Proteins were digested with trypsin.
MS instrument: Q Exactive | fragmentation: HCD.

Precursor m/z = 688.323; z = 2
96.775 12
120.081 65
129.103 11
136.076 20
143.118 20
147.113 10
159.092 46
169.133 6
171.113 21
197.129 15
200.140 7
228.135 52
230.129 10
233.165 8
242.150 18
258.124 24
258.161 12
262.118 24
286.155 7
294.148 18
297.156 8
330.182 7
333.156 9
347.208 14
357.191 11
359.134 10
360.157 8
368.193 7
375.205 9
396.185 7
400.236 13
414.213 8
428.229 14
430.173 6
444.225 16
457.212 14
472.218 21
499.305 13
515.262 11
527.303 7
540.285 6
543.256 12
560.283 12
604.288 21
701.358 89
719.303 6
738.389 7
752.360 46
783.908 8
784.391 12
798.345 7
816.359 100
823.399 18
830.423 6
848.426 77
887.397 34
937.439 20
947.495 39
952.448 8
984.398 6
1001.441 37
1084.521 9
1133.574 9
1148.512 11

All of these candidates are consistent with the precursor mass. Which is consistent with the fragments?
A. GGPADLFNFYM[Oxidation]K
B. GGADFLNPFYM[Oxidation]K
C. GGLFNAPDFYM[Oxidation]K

The answer is GGLFNAPDFYM[Oxidation]K, option C.

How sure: confident
Identified fragments:
120.081  immonium F
129.103  y1-H2O
136.076  immonium Y
147.113  y1
200.140  a3
228.135  b3
294.148  y2
333.156  internal-FNA
347.208  a4
357.191  b4-H2O
360.157  internal-PDF
375.205  b4
457.212  y3
472.218  b5-NH3
540.285  y4-CH4SO
543.256  b6-NH3
560.283  b6
719.303  y5
752.360  y6-CH4SO
798.345  y6-H2O
816.359  y6
823.399  y7-CH4SO
887.397  y7
937.439  y8-CH4SO
1001.441  y8
1148.512  y9